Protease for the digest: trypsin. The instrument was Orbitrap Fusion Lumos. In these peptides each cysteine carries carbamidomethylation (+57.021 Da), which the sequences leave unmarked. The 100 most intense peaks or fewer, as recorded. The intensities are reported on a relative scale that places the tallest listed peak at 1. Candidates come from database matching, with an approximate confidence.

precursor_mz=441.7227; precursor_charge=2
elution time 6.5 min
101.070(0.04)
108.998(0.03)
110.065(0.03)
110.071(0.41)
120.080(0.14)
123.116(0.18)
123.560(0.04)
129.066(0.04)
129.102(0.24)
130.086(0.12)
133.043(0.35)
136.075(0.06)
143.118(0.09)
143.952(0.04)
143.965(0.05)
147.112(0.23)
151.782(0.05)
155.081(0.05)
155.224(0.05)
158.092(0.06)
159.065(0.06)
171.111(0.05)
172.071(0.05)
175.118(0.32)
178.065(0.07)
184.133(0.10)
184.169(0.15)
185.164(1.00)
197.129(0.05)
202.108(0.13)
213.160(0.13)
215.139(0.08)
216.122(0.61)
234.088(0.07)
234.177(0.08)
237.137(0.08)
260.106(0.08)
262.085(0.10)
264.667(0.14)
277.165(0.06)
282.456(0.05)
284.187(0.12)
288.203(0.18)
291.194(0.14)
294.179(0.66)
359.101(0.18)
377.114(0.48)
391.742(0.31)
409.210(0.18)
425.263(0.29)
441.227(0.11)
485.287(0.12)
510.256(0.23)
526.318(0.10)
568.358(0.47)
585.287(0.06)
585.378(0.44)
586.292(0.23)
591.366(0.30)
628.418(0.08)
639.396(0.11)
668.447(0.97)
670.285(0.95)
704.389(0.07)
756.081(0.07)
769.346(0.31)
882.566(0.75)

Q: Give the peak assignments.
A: 147.112 -> y1, 294.179 -> y2, 409.210 -> y3, 510.256 -> y4, 670.285 -> y5, 769.346 -> y6, 213.160 -> b2, 129.102 -> y1-H2O, 130.086 -> y1-NH3, 185.164 -> a2, 359.101 -> int CTD-H2O, 377.114 -> int CTD, 120.080 -> Imm-F, 133.043 -> Imm-C(cam)

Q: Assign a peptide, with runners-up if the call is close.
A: LVCTDFK
ID confidence: confident

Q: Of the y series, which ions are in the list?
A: y1, y2, y3, y4, y5 and y6.

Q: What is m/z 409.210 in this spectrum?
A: It is y3 at m/z 409.210: the last 3 residues (DFK), charge 1+.